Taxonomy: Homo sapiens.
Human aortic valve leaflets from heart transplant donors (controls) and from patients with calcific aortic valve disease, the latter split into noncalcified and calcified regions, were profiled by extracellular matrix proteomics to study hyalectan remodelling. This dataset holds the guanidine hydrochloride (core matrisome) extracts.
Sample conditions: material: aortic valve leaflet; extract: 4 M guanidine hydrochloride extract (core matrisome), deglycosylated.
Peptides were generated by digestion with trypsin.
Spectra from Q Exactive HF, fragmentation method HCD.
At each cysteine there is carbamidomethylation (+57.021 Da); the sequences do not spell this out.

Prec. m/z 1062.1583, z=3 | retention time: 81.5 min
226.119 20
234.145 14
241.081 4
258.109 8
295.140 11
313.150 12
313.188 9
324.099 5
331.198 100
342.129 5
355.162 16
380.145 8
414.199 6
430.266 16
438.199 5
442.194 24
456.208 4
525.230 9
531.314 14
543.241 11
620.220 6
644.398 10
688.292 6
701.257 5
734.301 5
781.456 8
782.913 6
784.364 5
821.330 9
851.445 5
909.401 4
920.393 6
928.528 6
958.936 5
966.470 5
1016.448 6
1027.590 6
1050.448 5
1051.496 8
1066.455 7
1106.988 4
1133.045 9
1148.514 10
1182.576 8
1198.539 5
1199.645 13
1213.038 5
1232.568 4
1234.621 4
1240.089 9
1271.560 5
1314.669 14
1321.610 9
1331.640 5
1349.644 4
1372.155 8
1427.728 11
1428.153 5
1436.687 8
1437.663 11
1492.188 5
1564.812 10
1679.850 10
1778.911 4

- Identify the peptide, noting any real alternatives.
  SPQETYDVYCYVDHLDGDVFHLTVPSK, 99%

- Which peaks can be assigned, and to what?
  226.119 = int(PQ); 234.145 = y2; 258.109 = int(QE); 295.140 = b3-H2O; 313.150 = b3; 313.188 = y3-H2O; 324.099 = int(YC); 331.198 = y3; 355.162 = int(PQE); 380.145 = int(TYD); 414.199 = a4; 430.266 = y4; 442.194 = b4; 456.208 = int(PQET); 525.230 = b5-H2O; 531.314 = y5; 543.241 = b5; 644.398 = y6; 688.292 = b6-H2O; 734.301 = int(PQETYD); 781.456 = y7; 782.913 = y14^2+; 821.330 = b7; 920.393 = b8; 928.528 = y8; 1027.590 = y9; 1051.496 = y18^2+; 1133.045 = y19^2+; 1182.576 = y20^2+; 1199.645 = y11; 1240.089 = y21^2+; 1314.669 = y12; 1321.610 = y22^2+; 1372.155 = y23^2+; 1428.153 = y24-NH3^2+; 1492.188 = y25-NH3^2+; 1564.812 = y14; 1679.850 = y15; 1778.911 = y16

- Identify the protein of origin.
  Versican core protein (VCAN, P13611), residues 234 to 260.

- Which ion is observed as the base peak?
  Identity of m/z 331.198: y3 - the last 3 residues (PSK), charge 1+.

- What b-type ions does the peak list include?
  b3, b4, b5, b7 and b8.

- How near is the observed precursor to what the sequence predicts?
  m/z calculated: 1062.1571. Resulting error: +1.1 ppm.